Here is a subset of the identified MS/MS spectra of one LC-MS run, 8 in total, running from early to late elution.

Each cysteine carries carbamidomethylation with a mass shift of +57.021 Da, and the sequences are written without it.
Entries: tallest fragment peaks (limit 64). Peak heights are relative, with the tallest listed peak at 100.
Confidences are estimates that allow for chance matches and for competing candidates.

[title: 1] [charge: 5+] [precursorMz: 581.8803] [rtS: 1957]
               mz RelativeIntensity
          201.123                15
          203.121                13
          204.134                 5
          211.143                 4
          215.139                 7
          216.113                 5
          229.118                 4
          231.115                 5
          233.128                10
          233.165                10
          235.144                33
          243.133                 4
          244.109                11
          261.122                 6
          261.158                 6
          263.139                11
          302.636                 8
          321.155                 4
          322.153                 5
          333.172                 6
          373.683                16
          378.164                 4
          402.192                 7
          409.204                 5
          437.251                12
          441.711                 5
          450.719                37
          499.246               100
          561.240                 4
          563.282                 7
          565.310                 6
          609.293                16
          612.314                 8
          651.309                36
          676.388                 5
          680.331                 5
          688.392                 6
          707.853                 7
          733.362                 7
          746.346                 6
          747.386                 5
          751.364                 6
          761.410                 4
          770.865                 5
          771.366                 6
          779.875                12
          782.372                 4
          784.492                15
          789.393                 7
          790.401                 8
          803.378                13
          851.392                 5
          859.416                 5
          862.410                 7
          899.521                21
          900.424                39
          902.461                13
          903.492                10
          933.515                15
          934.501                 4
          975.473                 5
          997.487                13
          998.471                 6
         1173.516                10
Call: KSENYDRPPVDLSGWYPPGHGDVYR isolated at M+1 [probable, 90%]
Ions assigned:
201.123,internal LS
216.113,internal GW-CO
229.118,internal DL
233.128,internal YP-CO
235.144,internal VY-CO
244.109,internal GW
261.122,internal YP
263.139,internal VY
302.636,b5-H2O++
321.155,y2-NH3+
333.172,y9+++
373.683,y6++
378.164,internal DVY
402.192,y7++
437.251,y3+
441.711,y8-H2O++
450.719,y8++
499.246,y9++
561.240,internal PPGHGD
609.293,y5+
651.309,b11++
707.853,b12++
746.346,y6+
751.364,b13++
770.865,b14-H2O++
771.366,b14-NH3++
779.875,b14++
803.378,y7+
851.392,y15-NH3++
900.424,y8+
997.487,y9+

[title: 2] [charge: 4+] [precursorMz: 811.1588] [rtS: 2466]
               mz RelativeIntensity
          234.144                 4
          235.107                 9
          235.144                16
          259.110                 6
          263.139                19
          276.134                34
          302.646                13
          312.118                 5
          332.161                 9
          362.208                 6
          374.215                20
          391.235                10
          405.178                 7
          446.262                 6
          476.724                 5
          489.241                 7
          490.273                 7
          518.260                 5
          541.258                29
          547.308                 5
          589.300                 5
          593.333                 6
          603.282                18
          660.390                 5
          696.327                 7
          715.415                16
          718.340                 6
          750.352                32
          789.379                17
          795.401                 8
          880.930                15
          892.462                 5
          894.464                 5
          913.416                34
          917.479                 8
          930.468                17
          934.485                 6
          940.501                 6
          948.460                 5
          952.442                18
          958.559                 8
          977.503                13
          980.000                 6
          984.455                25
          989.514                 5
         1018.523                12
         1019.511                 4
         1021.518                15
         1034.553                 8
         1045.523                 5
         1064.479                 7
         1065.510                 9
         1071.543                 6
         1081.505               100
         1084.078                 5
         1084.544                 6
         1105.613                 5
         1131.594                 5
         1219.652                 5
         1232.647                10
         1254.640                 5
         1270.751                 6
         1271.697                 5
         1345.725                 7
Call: M(ox)KEIAEAYLGTEVTHAVVTVPAYFNDAQR isolated at M+2 [confident, 99%]
Ions assigned:
235.107,internal AY
259.110,b2-NH3+
276.134,b2+
332.161,internal PAY
374.215,y3+
405.178,b3+
476.724,b8++
489.241,y4+
518.260,b4+
541.258,y9++
589.300,b5+
603.282,y5+
718.340,b6+
750.352,y6+
789.379,b7+
880.930,b16++
913.416,y7+
930.468,b17++
952.442,b8+
980.000,b18++
984.455,y8+
1021.518,b19-H2O++
1064.479,y9-NH3+
1065.510,b9+
1071.543,b20-NH3++
1081.505,y9+

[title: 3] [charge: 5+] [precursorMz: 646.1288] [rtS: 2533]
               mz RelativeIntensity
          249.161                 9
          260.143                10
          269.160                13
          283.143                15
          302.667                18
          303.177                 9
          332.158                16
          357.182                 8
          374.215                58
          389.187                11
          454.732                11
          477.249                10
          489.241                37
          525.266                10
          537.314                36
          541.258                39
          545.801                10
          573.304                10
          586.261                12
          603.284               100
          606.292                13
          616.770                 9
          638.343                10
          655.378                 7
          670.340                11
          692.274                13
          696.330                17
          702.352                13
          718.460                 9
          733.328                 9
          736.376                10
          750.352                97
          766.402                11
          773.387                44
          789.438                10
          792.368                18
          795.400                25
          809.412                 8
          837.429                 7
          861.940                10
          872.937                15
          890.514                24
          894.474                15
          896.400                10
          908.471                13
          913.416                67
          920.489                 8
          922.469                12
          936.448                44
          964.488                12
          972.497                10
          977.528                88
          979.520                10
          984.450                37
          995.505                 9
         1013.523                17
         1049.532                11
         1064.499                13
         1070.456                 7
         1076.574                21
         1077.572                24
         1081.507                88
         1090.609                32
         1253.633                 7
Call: MKEIAEAYLGTEVTHAVVTVPAYFNDAQR isolated at M+3 [confident, 99%]
Ions assigned:
260.143,b2+
303.177,y2+
332.158,internal PAY
374.215,y3+
389.187,b3+
489.241,y4+
525.266,b9++
541.258,y9++
573.304,b5+
586.261,y5-NH3+
603.284,y5+
702.352,b6+
733.328,y6-NH3+
750.352,y6+
773.387,b7+
872.937,b16++
896.400,y7-NH3+
913.416,y7+
922.469,b17++
936.448,b8+
984.450,y8+
1013.523,b19-H2O++
1049.532,b9+
1081.507,y9+

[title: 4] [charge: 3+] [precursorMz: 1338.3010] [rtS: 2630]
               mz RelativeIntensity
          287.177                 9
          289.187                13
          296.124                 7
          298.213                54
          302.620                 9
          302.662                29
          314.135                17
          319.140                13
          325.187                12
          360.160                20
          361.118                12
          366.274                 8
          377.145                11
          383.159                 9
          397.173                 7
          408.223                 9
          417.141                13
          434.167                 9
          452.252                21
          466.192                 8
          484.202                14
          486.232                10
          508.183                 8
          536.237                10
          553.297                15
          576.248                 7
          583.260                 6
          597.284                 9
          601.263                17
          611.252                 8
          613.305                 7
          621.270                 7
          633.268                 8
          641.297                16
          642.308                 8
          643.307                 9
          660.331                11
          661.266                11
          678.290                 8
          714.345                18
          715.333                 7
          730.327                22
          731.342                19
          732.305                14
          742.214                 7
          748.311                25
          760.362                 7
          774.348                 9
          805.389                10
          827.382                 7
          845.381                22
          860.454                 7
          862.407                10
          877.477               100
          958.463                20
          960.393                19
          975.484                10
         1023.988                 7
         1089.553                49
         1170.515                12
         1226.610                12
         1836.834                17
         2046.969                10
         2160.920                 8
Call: ALLMDNFGLPESSTLDCTPLPDFGGHHPDPNLTYAAK isolated at M+1 [probable, 90%]
Ions assigned:
289.187,y3+
296.124,internal PES-H2O
298.213,b3+
314.135,internal PES
319.140,internal NFG
325.187,y6-NH3++
360.160,internal LMD
361.118,internal MDN
377.145,internal DNF
434.167,internal DNFG
452.252,y4+
508.183,internal MDNF
553.297,y5+
611.252,internal PDFGGH
641.297,b6-NH3+
660.331,internal PNLTYA
805.389,b7+
845.381,b8-NH3+
860.454,y8-NH3+
862.407,b8+
877.477,y8+
958.463,b9-NH3+
975.484,b9+
1023.988,y19++
1089.553,y10+
1226.610,y11+
1836.834,y17+
2046.969,y19+

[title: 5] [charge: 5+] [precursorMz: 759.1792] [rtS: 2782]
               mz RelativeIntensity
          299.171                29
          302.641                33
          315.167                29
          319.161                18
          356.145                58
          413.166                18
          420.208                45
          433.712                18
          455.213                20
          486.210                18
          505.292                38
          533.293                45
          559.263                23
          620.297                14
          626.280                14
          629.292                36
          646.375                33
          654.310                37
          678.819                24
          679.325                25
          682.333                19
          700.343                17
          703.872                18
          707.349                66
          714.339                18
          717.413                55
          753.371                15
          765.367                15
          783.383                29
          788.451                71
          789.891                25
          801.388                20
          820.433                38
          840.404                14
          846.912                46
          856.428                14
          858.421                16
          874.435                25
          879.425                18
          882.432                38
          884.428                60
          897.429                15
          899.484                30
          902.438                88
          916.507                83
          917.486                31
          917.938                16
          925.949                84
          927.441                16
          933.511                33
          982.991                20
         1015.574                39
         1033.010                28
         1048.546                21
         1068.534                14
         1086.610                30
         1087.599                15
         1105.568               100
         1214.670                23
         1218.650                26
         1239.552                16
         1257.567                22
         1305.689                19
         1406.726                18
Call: EMSRPVTTPEEVAQVATISANGDTSIGDLISDAMKR isolated at M+2 [confident, 98%]
Ions assigned:
299.171,internal VAQ
356.145,internal PEE
455.213,internal PEEV
486.210,b4-H2O+
505.292,y4+
629.292,b11++
654.310,internal PEEVAQ
678.819,b12++
679.325,b12++ iso1
682.333,b6-H2O+
700.343,b6+
703.872,y13++
707.349,y6+
714.339,b13++
783.383,b7-H2O+
789.891,y15++
801.388,b7+
820.433,y7+
846.912,y16++
882.432,y17++
884.428,b8-H2O+
902.438,b8+
925.949,y18++
933.511,y8+
1033.010,y20++
1048.546,y9+
1068.534,y21++
1105.568,y10+
1218.650,y11+
1239.552,b11-H2O+
1257.567,b11+
1305.689,y12+
1406.726,y13+

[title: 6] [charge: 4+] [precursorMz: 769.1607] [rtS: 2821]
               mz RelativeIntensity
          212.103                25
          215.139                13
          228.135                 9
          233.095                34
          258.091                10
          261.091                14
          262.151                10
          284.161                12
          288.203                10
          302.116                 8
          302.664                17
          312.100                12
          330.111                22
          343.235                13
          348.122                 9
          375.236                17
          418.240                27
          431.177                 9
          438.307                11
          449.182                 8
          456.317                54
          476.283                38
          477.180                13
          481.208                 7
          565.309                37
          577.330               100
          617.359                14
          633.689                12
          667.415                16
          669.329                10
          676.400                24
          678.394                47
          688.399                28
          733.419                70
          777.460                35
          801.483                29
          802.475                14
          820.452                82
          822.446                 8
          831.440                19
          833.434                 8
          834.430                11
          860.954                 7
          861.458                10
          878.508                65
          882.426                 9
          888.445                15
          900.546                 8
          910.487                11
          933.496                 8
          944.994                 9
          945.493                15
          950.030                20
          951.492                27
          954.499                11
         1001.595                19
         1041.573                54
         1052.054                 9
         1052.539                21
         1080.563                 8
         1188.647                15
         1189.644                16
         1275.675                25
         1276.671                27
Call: TLKLPNPNYSDLNHLVSLTMSGVTTSLR isolated at M+2 [confident, 98%]
Ions assigned:
212.103,internal PN
215.139,b2+
228.135,internal LN
233.095,internal TM
288.203,y2+
343.235,b3+
375.236,y3+
438.307,b4-H2O+
456.317,b4+
476.283,y4+
577.330,y5+
667.415,b6+
676.400,y6+
733.419,y7+
820.452,y8+
860.954,b15++
861.458,b15++ iso1
878.508,b8+
910.487,b16++
944.994,b17-H2O++
945.493,b17-NH3++
951.492,y9+
1041.573,b9+
1052.539,y10+

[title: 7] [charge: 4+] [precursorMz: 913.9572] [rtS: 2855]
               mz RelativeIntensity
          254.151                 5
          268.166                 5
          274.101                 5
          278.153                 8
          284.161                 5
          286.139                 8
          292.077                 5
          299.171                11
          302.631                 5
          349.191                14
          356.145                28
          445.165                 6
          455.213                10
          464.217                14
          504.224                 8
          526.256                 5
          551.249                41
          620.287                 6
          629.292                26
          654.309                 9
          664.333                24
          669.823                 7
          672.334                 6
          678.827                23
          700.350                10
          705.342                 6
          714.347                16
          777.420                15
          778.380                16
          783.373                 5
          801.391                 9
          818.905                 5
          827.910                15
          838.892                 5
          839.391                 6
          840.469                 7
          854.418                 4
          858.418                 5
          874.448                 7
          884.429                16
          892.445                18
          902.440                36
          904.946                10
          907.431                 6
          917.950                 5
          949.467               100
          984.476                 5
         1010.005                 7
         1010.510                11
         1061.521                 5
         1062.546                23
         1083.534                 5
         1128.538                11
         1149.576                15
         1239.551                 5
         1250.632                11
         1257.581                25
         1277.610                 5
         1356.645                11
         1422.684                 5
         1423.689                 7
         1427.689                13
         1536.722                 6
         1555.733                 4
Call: EMSRPVTTP(ox)EEVAQVATISANGDTSIGDLISDAMK isolated at M+3 [probable, 90%]
Ions assigned:
274.101,internal GDT
278.153,y2+
286.139,internal IGD
299.171,internal VAQ
349.191,y3+
464.217,y4+
504.224,b4+
551.249,y5+
664.333,y6+
700.350,b6+
777.420,y7+
801.391,b7+
838.892,y17-H2O++
839.391,y17-NH3++
874.448,a8+
884.429,b8-H2O+
892.445,y8+
902.440,b8+
949.467,y9+
1062.546,y10+
1149.576,y11+
1250.632,y12+
1422.684,y14+
1423.689,y14+ iso1
1536.722,y15+

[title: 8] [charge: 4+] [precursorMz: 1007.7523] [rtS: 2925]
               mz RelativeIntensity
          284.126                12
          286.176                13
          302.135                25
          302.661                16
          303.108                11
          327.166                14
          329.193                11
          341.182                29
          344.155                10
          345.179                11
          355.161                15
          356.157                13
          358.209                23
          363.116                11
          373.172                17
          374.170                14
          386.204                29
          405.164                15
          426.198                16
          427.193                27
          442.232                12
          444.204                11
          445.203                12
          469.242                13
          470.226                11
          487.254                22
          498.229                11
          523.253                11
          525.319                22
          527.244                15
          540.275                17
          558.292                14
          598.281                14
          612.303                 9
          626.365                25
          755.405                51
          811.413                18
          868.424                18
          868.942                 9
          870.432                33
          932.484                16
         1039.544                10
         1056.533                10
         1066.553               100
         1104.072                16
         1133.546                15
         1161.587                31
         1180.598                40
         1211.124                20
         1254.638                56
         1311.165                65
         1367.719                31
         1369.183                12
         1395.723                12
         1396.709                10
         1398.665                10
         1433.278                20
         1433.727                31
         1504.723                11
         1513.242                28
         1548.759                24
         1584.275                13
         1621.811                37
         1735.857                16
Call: SNAITAATEAACMILSVDETIKNPESKNPVDETPVGPR isolated at M+2 [confident, 99%]
Ions assigned:
284.126,internal ATE-H2O
286.176,internal AIT
302.135,internal ATE
327.166,internal ESK-H2O
329.193,y3+
345.179,internal ESK
358.209,a4+
363.116,internal ACM
373.172,internal AATE
386.204,b4+
405.164,internal CMI
426.198,internal NPVD
442.232,internal PESK
469.242,b5-H2O+
470.226,b5-NH3+
487.254,b5+
525.319,y5+
540.275,b6-H2O+
558.292,b6+
612.303,b7-NH3+
626.365,y6+
755.405,y7+
811.413,y15++
868.424,y16++
870.432,y8+
932.484,y17++
1039.544,y19++
1056.533,y29+++
1066.553,y10+
1104.072,y20++
1161.587,y21++
1180.598,y11+
1211.124,y22++
1254.638,y23++
1311.165,y24++
1367.719,y25++
1395.723,y13+
1504.723,y27-NH3++
1513.242,y27++
1548.759,y28++
1584.275,y29++
1621.811,y15+
1735.857,y16+

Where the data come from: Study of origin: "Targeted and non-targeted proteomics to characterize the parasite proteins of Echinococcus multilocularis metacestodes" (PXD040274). Organism of origin: Echinococcus multilocularis. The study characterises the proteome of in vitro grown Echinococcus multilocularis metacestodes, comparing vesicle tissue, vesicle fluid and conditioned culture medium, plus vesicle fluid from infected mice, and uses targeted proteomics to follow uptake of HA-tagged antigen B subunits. Conditions of this sample: material: metacestode vesicle tissue; method: nanoLC C18, Q Exactive, data-dependent label-free. The proteins underwent trypsin digestion. Fragmentation method: HCD.